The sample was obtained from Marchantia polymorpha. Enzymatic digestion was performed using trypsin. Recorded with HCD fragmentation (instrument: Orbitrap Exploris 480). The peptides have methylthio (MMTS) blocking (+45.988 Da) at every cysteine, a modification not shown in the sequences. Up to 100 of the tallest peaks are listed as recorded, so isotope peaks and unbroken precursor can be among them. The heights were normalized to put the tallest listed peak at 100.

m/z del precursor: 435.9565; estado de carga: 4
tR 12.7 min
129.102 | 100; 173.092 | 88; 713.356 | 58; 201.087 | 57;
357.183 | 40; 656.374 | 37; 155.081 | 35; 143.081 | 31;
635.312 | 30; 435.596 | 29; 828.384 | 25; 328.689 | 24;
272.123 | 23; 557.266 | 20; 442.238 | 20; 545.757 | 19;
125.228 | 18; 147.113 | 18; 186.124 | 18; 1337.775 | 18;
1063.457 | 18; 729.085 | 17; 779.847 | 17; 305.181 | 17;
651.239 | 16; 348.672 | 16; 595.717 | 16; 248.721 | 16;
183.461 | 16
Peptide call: AEAAEGGAAGKDPSSHASK
Reliability: 0.99
Other contenders: none
Mods: none
Chemical formula: C70H113N23O29
Backbone bonds with an ion: 9 of 18
Measured neutral mass: 1739.797 Da
Peak labels: 129.102 y1-H2O; 143.081 AA internal; 147.113 y1; 173.092 a2; 186.124 GK internal; 201.087 b2; 272.123 b3; 305.181 y3; 348.672 y7-NH3 2+; 357.183 y7 2+; 442.238 y4; 557.266 y18 3+; 635.312 y14 2+; 713.356 y7; 828.384 y8